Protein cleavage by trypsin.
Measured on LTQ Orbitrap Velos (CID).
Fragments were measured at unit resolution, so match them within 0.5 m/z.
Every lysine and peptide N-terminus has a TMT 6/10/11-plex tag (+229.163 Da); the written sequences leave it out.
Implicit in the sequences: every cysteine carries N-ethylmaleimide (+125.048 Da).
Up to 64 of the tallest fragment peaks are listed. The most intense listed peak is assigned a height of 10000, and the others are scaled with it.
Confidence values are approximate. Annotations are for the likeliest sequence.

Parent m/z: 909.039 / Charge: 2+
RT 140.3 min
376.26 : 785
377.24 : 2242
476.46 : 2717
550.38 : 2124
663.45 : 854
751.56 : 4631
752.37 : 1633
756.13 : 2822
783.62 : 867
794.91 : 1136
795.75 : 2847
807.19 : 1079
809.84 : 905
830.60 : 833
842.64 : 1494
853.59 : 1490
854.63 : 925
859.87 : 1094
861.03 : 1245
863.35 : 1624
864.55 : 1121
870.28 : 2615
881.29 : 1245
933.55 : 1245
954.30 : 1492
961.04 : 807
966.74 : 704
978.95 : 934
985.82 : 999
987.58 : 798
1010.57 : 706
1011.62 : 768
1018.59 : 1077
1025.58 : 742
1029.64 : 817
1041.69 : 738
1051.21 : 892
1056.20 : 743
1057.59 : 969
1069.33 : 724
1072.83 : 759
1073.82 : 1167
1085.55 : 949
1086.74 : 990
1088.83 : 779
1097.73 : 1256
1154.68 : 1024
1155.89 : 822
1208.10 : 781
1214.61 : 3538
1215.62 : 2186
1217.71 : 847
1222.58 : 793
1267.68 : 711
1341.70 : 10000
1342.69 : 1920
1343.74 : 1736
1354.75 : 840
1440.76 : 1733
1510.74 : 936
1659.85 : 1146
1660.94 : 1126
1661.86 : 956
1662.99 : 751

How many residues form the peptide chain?
A total of 12 residues.

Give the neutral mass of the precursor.
1816.063 Da, found by subtracting 1.00728 from the m/z and multiplying the difference by 2.

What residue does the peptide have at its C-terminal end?
Lysine (K).

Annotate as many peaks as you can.
mz,ion
376.26,y_1
377.24,b_1
476.46,b_2
550.38,y_3
663.45,y_4
807.19,b_5
863.35,y_6
954.30,b_6
1010.57,y_7
1041.69,b_7
1097.73,y_8
1154.68,b_8
1267.68,b_9
1341.70,y_10
1342.69,y_10 13C
1354.75,b_10
1440.76,y_11

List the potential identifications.
FVPFSFSLLSSK (99%)

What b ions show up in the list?
b1, b2, b5, b6, b7, b8, b9 and b10.